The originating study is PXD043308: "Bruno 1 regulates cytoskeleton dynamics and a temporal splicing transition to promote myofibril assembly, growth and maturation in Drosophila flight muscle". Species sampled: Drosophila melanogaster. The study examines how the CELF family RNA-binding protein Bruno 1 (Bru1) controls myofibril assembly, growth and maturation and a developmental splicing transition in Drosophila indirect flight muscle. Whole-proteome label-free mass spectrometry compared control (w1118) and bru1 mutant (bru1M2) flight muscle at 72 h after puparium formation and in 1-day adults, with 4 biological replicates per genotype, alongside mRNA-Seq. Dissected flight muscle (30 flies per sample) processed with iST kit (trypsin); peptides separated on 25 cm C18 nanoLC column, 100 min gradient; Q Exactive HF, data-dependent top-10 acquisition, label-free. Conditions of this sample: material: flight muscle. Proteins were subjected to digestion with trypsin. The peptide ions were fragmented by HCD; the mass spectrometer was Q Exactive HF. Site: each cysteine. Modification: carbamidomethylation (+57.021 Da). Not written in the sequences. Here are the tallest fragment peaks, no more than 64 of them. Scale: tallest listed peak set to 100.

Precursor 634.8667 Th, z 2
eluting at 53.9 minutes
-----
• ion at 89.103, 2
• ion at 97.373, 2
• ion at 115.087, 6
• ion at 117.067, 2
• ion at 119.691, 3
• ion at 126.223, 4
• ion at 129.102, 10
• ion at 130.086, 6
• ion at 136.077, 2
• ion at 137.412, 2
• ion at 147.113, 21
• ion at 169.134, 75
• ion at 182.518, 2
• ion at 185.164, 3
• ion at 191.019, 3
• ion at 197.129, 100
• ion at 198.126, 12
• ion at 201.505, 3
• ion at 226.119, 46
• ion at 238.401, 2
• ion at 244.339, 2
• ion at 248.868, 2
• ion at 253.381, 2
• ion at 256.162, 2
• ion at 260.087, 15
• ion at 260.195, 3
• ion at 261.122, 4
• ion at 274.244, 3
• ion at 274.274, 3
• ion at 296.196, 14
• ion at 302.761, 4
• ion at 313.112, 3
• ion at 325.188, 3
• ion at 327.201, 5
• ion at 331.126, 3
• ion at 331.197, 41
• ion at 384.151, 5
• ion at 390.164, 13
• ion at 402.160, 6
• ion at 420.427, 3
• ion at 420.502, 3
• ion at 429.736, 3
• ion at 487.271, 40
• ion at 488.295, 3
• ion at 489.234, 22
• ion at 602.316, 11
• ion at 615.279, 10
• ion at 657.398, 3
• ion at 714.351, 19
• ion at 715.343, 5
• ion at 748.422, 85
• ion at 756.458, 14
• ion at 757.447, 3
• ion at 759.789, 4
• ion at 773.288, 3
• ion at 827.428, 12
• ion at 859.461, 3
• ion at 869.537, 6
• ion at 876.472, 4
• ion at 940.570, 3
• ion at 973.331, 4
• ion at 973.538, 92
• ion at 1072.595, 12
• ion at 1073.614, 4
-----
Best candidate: VPVPQPYEVIK 0.99
Modified residues: none | Formula: C61H97N13O16 | Mass error: +1.0 ppm | Matched intensity: 71% | Protein match: LD27203p (Vajk4, Q7K0W4) | Neutral mass: 1267.719 Da | Residues whose order the peaks leave open: V1-P2, P6-V9
Annotated peaks: 129.102: y1-H2O; 130.086: y1-NH3; 136.077: Y immonium; 147.113: y1; 169.134: a2; 197.129: b2; 226.119: internal PQ; 260.195: y2; 261.122: internal PY; 296.196: b3; 325.188: internal VPQ; 390.164: internal PYE; 429.736: y7-H2O++; 487.271: y8++; 489.234: internal PYEV; 602.316: internal PYEVI; 615.279: internal PQPYE; 748.422: y6; 859.461: y7-NH3; 876.472: y7; 973.538: y8; 1072.595: y9